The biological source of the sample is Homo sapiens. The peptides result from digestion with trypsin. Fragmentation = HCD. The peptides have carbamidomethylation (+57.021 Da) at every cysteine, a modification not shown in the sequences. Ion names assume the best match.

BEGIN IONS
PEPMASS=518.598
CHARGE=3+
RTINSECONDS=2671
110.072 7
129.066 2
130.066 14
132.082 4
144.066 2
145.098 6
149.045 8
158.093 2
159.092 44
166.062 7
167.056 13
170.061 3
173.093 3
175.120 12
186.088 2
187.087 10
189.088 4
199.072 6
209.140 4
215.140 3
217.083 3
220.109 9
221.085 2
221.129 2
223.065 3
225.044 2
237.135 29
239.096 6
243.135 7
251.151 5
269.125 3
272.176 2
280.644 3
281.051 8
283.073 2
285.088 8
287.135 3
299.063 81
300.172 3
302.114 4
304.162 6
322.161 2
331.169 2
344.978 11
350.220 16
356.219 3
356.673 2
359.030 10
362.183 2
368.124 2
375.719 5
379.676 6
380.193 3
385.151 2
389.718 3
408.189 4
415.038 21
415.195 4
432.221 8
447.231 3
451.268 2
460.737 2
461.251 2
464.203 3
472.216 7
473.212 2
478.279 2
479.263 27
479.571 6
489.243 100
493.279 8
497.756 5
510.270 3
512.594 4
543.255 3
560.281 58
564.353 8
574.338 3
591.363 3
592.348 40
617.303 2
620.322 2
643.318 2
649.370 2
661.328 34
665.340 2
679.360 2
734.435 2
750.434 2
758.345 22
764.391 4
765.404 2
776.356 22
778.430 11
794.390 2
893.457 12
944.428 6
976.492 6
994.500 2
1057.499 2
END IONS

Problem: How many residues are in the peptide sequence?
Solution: The peptide is 13 residues long.

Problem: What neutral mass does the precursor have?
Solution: 1552.772 Da; that is (m/z − 1.00728) times 3.

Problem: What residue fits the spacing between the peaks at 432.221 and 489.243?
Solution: Gap 57.022: glycine (G), residue mass 57.021.

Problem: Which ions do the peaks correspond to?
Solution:
175.120 y(1) +R
304.162 y(2) +E
432.221 y(3) +Q
489.243 y(4) +G
560.281 y(5) +A
280.644 y(5)²⁺
661.328 y(6) +T
331.169 y(6)²⁺
776.356 y(7) +D
237.135 b(2) +VH
350.220 b(3) +L
479.263 b(4) +Q[Deamidated]
592.348 b(5) +L
778.430 b(6) +W
389.718 b(6)²⁺
893.457 b(7) +D
447.231 b(7)²⁺
994.500 b(8) +T
497.756 b(8)²⁺
158.093 y(1)-NH3
287.135 y(2)-NH3
415.195 y(3)-NH3
472.216 y(4)-NH3
543.255 y(5)-NH3
643.318 y(6)-H2O
322.161 y(6)-H2O²⁺
758.345 y(7)-H2O
379.676 y(7)-H2O²⁺
944.428 y(8)-H2O
473.212 y(8)-NH3²⁺
461.251 b(4)-H2O
574.338 b(5)-H2O
976.492 b(8)-H2O
617.303 b(11)-NH3²⁺
209.140 a(2)
451.268 a(4)
564.353 a(5)
750.434 a(6)
512.594 precursor-H2O³⁺
129.066 internal AG
145.098 internal TA-CO
173.093 internal TA
186.088 internal GQ
189.088 internal DT-CO
199.072 internal DT-H2O
215.140 internal LQ[Deamidated]-CO
217.083 internal DT
243.135 internal LQ[Deamidated]
251.151 internal HL
272.176 internal LW-CO
300.172 internal LW
302.114 internal WD
356.219 internal LQ[Deamidated]L
380.193 internal HLQ[Deamidated]
493.279 internal HLQ[Deamidated]L
110.072 imm H
159.092 imm W

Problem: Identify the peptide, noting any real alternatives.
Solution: VHLQ[Deamidated]LWDTAGQER
Reliability: 0.99